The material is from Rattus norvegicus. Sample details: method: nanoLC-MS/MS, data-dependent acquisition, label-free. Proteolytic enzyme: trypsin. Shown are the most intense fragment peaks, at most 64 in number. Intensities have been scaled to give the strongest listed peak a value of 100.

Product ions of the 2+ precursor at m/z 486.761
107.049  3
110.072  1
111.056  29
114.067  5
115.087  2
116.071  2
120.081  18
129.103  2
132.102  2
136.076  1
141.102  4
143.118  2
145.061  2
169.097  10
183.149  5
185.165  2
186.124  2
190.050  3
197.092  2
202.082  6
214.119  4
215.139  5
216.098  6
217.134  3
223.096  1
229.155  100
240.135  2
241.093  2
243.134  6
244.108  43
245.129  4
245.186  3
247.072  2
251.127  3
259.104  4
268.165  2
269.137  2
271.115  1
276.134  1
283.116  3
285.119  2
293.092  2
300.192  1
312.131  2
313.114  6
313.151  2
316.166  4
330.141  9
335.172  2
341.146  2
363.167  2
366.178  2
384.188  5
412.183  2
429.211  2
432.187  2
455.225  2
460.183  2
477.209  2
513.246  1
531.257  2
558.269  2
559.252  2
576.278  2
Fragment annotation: immonium F 120.081, y1 132.102, a2 186.124, b2-17 197.092, b2 214.119, internal SGA 216.098, y2 229.155, internal NSG-18 241.093, internal NSG 259.104, internal GAF 276.134, y3 300.192, internal AFP 316.166, internal NSGA 330.141, b4-17 341.146, internal SGAF 363.167, b5-17 412.183, b5 429.211, b6-18 558.269, b6-17 559.252, b6 576.278
Best match: VNSGAFPAPI
Assignment confidence: 99%
PTMs: none
Monoisotopic mass: 971.5076 Da
Matched intensity: 47%
Cleavages seen: 6 of 9
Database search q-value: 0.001
Observed mass: 971.507 Da